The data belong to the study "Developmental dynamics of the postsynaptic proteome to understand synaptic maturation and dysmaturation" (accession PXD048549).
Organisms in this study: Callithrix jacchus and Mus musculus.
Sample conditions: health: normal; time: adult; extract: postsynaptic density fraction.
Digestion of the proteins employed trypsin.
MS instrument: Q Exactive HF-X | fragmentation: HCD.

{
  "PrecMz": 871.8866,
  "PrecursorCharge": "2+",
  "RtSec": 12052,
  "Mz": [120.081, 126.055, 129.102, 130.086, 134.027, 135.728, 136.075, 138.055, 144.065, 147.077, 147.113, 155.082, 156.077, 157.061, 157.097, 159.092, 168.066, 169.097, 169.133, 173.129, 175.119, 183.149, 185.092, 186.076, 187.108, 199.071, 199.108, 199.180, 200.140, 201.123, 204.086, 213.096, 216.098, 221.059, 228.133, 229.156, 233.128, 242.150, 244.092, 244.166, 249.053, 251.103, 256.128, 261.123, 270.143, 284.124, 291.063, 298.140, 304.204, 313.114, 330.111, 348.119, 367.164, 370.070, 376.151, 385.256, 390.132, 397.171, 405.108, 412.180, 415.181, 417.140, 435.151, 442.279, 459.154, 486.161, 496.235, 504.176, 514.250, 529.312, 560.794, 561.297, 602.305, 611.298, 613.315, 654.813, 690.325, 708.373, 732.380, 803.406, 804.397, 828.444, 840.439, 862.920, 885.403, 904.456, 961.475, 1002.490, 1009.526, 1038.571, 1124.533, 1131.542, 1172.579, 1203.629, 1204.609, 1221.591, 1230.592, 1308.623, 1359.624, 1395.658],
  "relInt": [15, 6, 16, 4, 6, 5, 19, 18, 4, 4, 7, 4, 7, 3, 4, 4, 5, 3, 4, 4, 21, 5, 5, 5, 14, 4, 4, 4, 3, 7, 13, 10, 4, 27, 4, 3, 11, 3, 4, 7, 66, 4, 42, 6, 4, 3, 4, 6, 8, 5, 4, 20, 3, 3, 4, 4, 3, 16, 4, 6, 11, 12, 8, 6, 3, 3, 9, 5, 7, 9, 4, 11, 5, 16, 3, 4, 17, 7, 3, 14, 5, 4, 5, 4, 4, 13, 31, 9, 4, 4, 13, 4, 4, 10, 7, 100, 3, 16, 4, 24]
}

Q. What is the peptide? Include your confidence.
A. SC[Carboxymethyl]VSSPYGTLC[Carboxymethyl]SGPLR (99%)

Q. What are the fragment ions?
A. {"175.119": "y1", "385.256": "y3", "442.279": "y4", "529.312": "y5", "690.325": "y6", "803.406": "y7", "904.456": "y8", "961.475": "y9", "1124.533": "y10", "1221.591": "y11", "611.298": "y11(2+)", "1308.623": "y12", "654.813": "y12(2+)", "1395.658": "y13", "249.053": "b2", "348.119": "b3", "435.151": "b4", "330.111": "b3-18", "417.140": "b4-18", "504.176": "b5-18", "221.059": "a2", "155.082": "internal-GP", "157.097": "internal-SP-28", "169.097": "internal-VS-18", "185.092": "internal-SP", "187.108": "internal-VS", "233.128": "internal-PY-28", "261.123": "internal-PY", "376.151": "internal-TLC[Carboxymethyl]", "136.075": "immonium Y"}

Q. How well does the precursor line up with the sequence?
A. By calculation the m/z is 871.8898, which means an error of -3.7 ppm.